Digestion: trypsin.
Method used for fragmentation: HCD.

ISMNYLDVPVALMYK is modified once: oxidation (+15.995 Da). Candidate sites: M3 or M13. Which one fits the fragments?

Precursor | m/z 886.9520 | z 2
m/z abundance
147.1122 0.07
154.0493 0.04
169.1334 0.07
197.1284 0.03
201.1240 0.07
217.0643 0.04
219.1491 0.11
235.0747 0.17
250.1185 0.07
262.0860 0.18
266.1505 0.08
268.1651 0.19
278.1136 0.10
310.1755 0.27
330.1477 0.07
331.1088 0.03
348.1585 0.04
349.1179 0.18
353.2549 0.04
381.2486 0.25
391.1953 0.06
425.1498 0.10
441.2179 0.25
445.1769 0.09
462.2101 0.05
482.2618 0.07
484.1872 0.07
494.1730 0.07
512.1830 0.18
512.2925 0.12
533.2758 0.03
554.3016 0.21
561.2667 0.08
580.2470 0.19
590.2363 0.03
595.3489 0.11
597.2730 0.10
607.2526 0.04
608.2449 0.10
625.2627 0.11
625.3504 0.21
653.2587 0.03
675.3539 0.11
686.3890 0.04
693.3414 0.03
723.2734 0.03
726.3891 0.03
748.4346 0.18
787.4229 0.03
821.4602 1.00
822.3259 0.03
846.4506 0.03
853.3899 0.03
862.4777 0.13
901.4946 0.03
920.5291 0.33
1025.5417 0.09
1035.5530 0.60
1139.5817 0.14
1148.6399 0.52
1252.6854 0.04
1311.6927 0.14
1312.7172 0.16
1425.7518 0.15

Agreement with y7 at 821.4602, y9 at 1035.5530 and y10 at 1148.6399 is found for M3 but not for M13. So it is M3: ISM(ox)NYLDVPVALMYK.

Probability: 0.99
Annotated peaks:
m/z 147.1122: y1
m/z 169.1334: int. VP-28
m/z 197.1284: int. VP
m/z 201.1240: b2
m/z 217.0643: int. SM(ox)-18
m/z 235.0747: int. SM(ox)
m/z 250.1185: int. NY-28
m/z 262.0860: int. M(ox)N
m/z 268.1651: int. PVA
m/z 278.1136: int. NY
m/z 310.1755: y2
m/z 330.1477: b3-18
m/z 331.1088: int. SM(ox)N-18
m/z 348.1585: b3
m/z 349.1179: int. SM(ox)N
m/z 381.2486: int. PVAL
m/z 391.1953: int. NYL
m/z 425.1498: int. M(ox)NY
m/z 441.2179: y3
m/z 445.1769: b4-17
m/z 462.2101: b4
m/z 512.1830: int. SM(ox)NY
m/z 512.2925: int. PVALM
m/z 554.3016: y4
m/z 561.2667: b5-64
m/z 597.2730: a5
m/z 607.2526: b5-18
m/z 608.2449: b5-17
m/z 625.2627: b5
m/z 675.3539: int. PVALMY
m/z 821.4602: y7
m/z 853.3899: b7
m/z 920.5291: y8
m/z 1035.5530: y9
m/z 1148.6399: y10
m/z 1311.6927: y11
m/z 1425.7518: y12